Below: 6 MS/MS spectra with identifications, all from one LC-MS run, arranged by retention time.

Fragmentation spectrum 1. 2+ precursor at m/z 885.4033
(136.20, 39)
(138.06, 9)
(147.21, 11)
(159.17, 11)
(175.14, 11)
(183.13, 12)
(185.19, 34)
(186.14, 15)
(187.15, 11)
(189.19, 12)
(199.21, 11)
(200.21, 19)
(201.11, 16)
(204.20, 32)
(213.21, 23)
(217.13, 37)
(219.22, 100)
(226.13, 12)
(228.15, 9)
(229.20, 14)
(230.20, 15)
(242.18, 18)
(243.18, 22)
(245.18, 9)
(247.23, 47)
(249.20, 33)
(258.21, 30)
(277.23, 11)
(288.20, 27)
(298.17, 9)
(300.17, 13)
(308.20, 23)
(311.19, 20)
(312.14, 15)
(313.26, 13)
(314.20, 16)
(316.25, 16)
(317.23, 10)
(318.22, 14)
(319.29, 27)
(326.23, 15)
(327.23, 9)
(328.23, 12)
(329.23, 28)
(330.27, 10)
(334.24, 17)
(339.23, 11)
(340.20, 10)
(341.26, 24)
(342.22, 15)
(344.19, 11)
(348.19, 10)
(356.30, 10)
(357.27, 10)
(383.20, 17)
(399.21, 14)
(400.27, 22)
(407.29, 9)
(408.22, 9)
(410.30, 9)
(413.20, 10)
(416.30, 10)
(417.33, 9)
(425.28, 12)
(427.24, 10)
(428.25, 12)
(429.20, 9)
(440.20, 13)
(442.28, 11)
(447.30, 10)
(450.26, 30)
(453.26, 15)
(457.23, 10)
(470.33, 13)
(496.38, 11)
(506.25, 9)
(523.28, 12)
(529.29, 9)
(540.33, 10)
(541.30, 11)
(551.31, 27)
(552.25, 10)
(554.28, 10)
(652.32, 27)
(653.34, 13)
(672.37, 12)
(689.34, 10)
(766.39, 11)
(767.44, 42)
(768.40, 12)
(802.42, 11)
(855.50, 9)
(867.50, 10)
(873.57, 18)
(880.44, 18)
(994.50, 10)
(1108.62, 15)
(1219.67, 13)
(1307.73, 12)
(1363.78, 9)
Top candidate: FVSEAQNNIDTTMN(+0.98)GK
Conf.: high
Error: -1.0 ppm; Protein: Motile sperm domain-containing protein 2 (409739, A0A7M7TEZ2); Order not shown by the fragments: F1-V2, A5-Q6
Peak assignments:
mz,ion
219.22,a2
247.23,b2
767.44,y7
204.20,y2
450.26,y4
319.29,y3
551.31,y5
652.32,y6
880.44,y8
334.24,b3
316.25,b3-H2O
1108.62,y10
229.20,b2-H2O
653.34,y6 13C
1219.67,b11
1307.73,y12
768.40,y7 13C
147.21,y1
994.50,y9
552.25,y5 13C
506.25,a5

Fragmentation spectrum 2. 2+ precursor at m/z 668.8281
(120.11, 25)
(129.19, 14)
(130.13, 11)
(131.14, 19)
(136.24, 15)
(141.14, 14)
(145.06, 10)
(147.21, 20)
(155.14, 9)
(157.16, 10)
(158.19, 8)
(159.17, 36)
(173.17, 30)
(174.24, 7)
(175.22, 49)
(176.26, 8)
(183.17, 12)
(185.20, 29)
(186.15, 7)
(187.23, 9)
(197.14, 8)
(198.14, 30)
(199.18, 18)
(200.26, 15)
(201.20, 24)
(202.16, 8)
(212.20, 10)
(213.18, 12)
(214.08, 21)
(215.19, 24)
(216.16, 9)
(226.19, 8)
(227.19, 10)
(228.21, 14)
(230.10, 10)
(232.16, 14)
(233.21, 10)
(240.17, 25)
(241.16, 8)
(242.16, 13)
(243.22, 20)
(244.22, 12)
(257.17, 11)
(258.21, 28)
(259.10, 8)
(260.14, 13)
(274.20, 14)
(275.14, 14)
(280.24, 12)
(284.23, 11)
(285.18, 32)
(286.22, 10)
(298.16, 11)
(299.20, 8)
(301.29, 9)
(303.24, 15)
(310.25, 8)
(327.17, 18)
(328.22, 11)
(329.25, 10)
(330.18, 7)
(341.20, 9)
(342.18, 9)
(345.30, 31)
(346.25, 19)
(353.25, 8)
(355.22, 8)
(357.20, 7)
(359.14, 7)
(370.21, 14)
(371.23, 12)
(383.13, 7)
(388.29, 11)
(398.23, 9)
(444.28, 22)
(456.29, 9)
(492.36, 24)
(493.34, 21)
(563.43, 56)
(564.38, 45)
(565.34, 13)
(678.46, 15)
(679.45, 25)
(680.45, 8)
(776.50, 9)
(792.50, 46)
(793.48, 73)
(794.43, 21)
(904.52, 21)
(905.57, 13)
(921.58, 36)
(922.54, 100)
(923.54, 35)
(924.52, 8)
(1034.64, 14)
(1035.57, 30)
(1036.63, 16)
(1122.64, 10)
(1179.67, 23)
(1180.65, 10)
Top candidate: ASGSLENDAFAVR
Conf.: very high
Error: -0.2 ppm; Protein: Aspartate aminotransferase (412675, A0A7M7R6C8); Peptide ends: one end was not made by the enzyme; Order not shown by the fragments: A1-S2
Peak assignments:
mz,ion
563.43,y5
175.22,y1
792.50,y7
159.17,b2
921.58,y8
285.18,b4-H2O
345.30,y3
198.14,b3-H2O
120.11,imm F
492.36,y4
904.52,y8-NH3
131.14,a2
303.24,b4
678.46,y6
274.20,y2
1034.64,y9
141.14,b2-H2O
905.57,y8-NH3 13C
388.29,a5
157.16,y1-H2O
398.23,b5-H2O
216.16,b3

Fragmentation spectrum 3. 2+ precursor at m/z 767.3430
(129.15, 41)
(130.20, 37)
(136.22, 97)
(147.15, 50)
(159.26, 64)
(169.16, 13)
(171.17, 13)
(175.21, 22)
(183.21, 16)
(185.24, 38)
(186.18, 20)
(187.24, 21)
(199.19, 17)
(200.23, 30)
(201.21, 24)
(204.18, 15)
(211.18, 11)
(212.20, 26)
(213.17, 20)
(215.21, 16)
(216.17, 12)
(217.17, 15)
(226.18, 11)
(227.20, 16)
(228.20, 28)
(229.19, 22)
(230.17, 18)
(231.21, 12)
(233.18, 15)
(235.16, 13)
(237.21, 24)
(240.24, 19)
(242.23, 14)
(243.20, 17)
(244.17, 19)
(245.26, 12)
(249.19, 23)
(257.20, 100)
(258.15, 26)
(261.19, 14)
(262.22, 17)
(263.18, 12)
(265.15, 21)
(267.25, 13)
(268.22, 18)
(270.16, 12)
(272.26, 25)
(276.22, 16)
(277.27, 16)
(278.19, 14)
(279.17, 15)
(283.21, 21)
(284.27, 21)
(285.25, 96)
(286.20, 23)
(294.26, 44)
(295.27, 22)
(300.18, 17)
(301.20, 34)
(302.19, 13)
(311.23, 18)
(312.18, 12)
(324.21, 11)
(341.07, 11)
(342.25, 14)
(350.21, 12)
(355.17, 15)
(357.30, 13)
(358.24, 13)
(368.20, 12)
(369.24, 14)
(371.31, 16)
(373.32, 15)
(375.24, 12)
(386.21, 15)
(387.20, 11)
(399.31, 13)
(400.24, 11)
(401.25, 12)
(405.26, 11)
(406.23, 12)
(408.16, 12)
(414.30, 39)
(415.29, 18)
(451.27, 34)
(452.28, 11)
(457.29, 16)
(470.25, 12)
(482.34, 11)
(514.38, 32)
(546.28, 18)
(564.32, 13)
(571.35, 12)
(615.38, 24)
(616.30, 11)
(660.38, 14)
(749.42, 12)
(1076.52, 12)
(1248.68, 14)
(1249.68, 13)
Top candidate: HFFNNEETGYFK with an M+1 precursor
Conf.: very high
Protein: ER membrane protein complex subunit 3 (551505, A0A7M7RC33); Order not shown by the fragments: H1-F2, F3-N4
Peak assignments:
mz,ion
257.20,a2
136.22,imm Y
285.25,b2
147.15,y1
294.26,y2
129.15,y1-H2O
414.30,b3-H2O
514.38,y4
615.38,y5
546.28,b4
277.27,y2-NH3
457.29,y3
276.22,y2-H2O
1248.68,y10
660.38,b5
1249.68,y10 13C
267.25,b2-H2O
1076.52,b9
616.30,y5 13C

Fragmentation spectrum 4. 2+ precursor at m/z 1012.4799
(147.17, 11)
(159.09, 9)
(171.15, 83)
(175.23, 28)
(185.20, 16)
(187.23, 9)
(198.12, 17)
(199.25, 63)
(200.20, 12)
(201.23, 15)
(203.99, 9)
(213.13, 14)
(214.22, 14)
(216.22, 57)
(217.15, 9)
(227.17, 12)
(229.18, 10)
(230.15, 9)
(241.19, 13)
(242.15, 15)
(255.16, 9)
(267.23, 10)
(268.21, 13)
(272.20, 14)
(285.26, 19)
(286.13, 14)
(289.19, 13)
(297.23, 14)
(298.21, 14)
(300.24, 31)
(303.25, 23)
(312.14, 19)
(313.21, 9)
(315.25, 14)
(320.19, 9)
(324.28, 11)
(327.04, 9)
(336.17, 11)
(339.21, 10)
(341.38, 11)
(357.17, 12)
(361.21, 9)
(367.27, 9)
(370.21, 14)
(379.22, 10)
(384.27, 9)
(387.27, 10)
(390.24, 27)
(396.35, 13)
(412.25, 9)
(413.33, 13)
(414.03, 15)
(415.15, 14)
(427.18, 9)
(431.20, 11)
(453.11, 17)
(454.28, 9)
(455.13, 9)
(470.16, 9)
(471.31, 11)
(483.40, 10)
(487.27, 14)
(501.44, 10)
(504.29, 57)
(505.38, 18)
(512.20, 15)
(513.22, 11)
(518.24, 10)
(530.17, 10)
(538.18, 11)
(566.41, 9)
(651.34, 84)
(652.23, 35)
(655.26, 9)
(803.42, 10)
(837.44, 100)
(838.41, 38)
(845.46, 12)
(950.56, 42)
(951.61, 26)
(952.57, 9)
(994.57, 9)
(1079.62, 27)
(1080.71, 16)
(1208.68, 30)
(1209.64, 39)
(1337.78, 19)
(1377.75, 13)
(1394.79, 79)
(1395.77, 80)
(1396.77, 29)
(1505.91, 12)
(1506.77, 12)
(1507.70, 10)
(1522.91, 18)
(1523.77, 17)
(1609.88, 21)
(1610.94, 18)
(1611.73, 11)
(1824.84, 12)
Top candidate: VVTNSQGEEELWFNTNR with an M+1 precursor
Conf.: very high
Protein: Major royal jelly protein 1 (727110, A0A7M7FZD8); Order not shown by the fragments: none
Peak assignments:
mz,ion
837.44,y6
651.34,y5
171.15,a2
1395.77,y11 13C
1394.79,y11
199.25,b2
504.29,y4
950.56,y7
838.41,y6 13C
652.23,y5 13C
300.24,b3
1208.68,y9
175.23,y1
390.24,y3
1079.62,y8
951.61,y7 13C
1609.88,y13
1337.78,y10
1610.94,y13 13C
505.38,y4 13C
1522.91,y12
1523.77,y12 13C
1080.71,y8 13C
272.20,a3 or y2-NH3
487.27,y4-NH3
396.35,b4-H2O
289.19,y2
1824.84,y15
483.40,b5-H2O
501.44,b5
159.09,imm W

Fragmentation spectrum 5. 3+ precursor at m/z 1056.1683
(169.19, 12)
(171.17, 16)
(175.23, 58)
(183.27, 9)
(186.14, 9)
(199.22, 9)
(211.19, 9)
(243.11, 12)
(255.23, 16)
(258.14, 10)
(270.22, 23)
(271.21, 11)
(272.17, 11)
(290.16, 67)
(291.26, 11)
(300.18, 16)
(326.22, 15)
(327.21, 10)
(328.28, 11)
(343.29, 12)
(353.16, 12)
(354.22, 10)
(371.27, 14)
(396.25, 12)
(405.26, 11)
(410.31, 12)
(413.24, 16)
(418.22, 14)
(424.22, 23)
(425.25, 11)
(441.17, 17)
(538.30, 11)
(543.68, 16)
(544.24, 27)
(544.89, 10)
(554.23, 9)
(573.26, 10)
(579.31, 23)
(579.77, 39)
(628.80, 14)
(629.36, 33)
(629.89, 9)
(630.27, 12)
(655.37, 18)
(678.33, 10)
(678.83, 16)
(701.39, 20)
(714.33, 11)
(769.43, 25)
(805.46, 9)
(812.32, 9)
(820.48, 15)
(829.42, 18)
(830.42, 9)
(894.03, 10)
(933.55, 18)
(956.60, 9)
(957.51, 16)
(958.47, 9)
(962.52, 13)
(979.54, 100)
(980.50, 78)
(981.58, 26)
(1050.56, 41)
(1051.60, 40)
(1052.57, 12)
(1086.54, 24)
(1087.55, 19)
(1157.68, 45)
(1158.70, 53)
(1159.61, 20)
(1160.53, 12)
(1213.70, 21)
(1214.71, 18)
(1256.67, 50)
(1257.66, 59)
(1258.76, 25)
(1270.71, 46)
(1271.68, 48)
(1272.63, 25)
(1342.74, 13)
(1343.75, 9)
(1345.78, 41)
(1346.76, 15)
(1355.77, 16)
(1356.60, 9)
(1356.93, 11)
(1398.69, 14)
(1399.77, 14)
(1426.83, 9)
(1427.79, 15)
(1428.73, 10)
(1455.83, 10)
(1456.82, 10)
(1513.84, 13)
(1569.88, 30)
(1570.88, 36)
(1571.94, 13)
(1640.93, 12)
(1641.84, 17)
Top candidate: APPSANYQQEAVVAVAGGGGAGYAPINSYDDR with an M+1 precursor
Conf.: very high
Protein: Glycine-rich protein DOT1 isoform X1 (551146, A0A7M7GVN9); Order not shown by the fragments: A1-P2, P3-A5, G20-A21, P25-I26, S28-Y29
Peak assignments:
mz,ion
979.54,y8
980.50,y8 13C
290.16,y2
175.23,y1
1256.67,b12
1270.71,y11
1157.68,b11
1050.56,y9
1570.88,y16 13C
1569.88,y16
769.43,y6
1086.54,b10
424.22,b5
1213.70,y10
701.39,b7
1087.55,b10 13C
655.37,y5
1214.71,y10 13C
829.42,b8
957.51,b9
1355.77,b13
1398.69,y13
1399.77,y13 13C
962.52,y8-NH3
1640.93,y17
169.19,b2
538.30,b6
405.26,y3
272.17,y2-H2O
328.28,y5 2+
1456.82,y14 13C
1455.83,y14
1426.83,b14
830.42,b8 13C
1356.60,b13 13C
958.47,b9 13C

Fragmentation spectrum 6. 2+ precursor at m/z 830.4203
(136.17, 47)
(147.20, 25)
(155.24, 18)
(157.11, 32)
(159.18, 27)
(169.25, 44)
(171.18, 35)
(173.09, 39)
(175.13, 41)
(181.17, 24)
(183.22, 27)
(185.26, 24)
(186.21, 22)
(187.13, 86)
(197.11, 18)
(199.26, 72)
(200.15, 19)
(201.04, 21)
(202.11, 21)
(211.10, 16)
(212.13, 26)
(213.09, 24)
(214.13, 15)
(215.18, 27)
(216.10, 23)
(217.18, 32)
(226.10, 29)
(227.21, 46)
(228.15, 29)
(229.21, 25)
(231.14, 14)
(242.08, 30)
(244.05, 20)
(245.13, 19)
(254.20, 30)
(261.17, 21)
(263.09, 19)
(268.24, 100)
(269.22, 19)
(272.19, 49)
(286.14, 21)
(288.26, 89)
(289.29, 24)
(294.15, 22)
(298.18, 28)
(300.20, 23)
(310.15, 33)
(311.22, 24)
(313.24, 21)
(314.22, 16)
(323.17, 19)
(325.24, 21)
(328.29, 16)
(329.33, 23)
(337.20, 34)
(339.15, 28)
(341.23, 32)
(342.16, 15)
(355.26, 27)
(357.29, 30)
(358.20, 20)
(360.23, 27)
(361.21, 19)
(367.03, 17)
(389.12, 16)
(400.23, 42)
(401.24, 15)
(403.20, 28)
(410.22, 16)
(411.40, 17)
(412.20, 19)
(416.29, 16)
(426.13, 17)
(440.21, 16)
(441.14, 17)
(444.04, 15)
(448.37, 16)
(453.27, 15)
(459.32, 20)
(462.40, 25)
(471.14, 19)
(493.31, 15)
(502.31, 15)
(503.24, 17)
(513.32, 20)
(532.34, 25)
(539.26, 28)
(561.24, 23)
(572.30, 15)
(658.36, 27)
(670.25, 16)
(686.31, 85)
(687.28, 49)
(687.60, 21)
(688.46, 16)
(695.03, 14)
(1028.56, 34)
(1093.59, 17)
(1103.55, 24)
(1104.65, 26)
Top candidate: ATLASISNTDPWDIR
Conf.: very high
Error: -0.2 ppm; Peptide ends: one end was not made by the enzyme; Order not shown by the fragments: A1-T2, S5-I6, S7-D10, P11-W12
Peak assignments:
mz,ion
268.24,b3-H2O
288.26,y2
686.31,y5
687.28,y5 13C
175.13,y1
173.09,b2
157.11,y1-H2O
357.29,b4
539.26,b6-H2O
403.20,y3
339.15,b4-H2O
159.18,imm W
1103.55,y9
286.14,b3
416.29,a5
572.30,y4-NH3

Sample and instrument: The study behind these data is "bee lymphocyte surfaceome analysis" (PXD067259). organism=Apis mellifera. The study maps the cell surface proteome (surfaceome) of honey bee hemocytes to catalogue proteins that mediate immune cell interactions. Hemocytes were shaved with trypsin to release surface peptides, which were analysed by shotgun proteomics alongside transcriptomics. Sample details: material: hemocytes; extract: cell-surface tryptic shaving peptides. enzyme=trypsin. Instrument: Orbitrap Exploris 240 (fragmentation by HCD). Expect fragment mass errors of up to 0.5 m/z.